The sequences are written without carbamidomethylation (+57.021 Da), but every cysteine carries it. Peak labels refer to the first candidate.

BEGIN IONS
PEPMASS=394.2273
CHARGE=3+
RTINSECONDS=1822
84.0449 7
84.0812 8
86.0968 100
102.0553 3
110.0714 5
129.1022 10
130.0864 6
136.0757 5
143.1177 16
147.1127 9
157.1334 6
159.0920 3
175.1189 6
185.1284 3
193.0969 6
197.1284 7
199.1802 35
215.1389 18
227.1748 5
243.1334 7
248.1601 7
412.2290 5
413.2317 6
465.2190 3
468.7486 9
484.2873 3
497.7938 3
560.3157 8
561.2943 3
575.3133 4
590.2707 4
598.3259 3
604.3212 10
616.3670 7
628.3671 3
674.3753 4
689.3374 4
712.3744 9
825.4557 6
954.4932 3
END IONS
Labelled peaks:
84.0449,immonium E-H2O
84.0812,immonium K-NH3
86.0968,immonium L/I
102.0553,immonium E
110.0714,immonium H
129.1022,y1-H2O
130.0864,y1-NH3
147.1127,y1
199.1802,a2
215.1389,int. IE-CO
227.1748,b2
243.1334,int. IE
248.1601,y2
413.2317,y7(2+)
465.2190,int. NNHV
468.7486,y8-H2O(2+)
484.2873,y4
598.3259,y5
712.3744,y6
825.4557,y7
954.4932,y8
Suggested sequence: LIELNNHVTK
Confidence: 99%
Other contenders: none
Modified residues: none | Chemical formula: C52H89N15O16 | Precursor mass error: -0.9 ppm | Bonds covered: 7 of 9 | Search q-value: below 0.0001 | Organism: Amycolatopsis mediterranei | Measured neutral mass: 1179.660 Da | Stretches of unproven order: H7-V8

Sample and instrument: Taxon: Amycolatopsis mediterranei S699. Recorded for this sample: material: cells. Peptides were generated by digestion with trypsin. Note that the instrument was Q Exactive.